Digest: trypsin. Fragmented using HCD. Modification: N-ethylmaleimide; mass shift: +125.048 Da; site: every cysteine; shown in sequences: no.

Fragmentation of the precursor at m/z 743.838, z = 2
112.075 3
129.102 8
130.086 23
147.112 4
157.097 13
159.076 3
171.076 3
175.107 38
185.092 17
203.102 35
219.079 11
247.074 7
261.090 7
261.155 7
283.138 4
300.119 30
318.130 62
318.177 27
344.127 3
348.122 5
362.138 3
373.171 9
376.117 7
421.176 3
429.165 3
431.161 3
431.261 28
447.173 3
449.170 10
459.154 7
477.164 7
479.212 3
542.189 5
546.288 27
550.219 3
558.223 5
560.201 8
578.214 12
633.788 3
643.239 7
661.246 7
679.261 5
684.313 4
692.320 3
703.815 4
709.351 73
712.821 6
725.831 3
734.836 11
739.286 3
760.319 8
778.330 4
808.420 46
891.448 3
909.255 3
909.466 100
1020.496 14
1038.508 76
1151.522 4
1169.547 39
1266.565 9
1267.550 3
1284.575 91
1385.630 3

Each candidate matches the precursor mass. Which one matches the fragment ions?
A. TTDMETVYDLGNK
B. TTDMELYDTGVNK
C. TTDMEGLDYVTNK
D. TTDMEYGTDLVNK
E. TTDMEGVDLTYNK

Candidate A. Matched b and y ions per candidate: 18 for A, 11 for B, 11 for C, 11 for D and 11 for E.

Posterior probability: 99%
Assignments: 129.102 y1-H2O+ | 130.086 y1-NH3+ | 147.112 y1+ | 175.107 a2+ | 185.092 b2-H2O+ | 203.102 b2+ | 219.079 DM-CO internal | 247.074 DM internal | 261.090 ME internal | 261.155 y2+ | 300.119 b3-H2O+ | 318.130 b3+ | 318.177 y3+ | 344.127 MET-H2O internal | 348.122 TDM internal | 362.138 MET internal | 376.117 DME internal | 421.176 a4+ | 431.161 b4-H2O+ | 431.261 y4+ | 449.170 b4+ | 477.164 TDME internal | 479.212 TVYD internal | 546.288 y5+ | 550.219 a5+ | 560.201 b5-H2O+ | 578.214 b5+ | 633.788 y11-H2O++ | 661.246 b6-H2O+ | 679.261 b6+ | 684.313 y12-H2O++ | 692.320 y6-NH3+ | 709.351 y6+ | 734.836 parent-H2O++ | 760.319 b7-H2O+ | 778.330 b7+ | 808.420 y7+ | 909.466 y8+ | 1020.496 y9-H2O+ | 1038.508 y9+ | 1169.547 y10+ | 1266.565 y11-H2O+ | 1267.550 y11-NH3+ | 1284.575 y11+ | 1385.630 y12+